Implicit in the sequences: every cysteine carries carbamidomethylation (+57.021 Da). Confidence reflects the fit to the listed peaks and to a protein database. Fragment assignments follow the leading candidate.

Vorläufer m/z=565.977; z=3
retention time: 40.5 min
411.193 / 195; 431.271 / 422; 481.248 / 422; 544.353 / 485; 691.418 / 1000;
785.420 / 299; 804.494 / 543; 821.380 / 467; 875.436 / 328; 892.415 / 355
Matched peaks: y5 at 544.35, y6 +F at 691.42, y7 +L at 804.49, b5 at 481.25, b8 +PNE at 821.38, b9 +A at 892.42
Call: NPTPAPNEALFLLNGK
Match confidence: 90%
Calculated monoisotopic mass: 1694.8992 Da
Bond coverage: 5 of 15
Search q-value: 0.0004
Order not shown by the fragments: N1-A5, P6-E8, L12-K16

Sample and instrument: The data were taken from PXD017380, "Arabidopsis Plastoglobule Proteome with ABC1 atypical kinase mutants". Taxon: Arabidopsis thaliana. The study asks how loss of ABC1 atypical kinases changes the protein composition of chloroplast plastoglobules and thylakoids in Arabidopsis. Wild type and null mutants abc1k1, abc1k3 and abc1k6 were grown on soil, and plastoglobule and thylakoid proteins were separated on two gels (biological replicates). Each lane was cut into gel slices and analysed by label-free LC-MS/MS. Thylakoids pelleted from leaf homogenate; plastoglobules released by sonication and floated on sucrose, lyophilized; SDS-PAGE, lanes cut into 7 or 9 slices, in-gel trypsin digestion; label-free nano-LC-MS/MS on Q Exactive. Sample conditions: strain: Col-0; time: 2.5 weeks growth; medium: soil, 16 hour photoperiod. The protease used was trypsin. The peptides were measured on Q Exactive.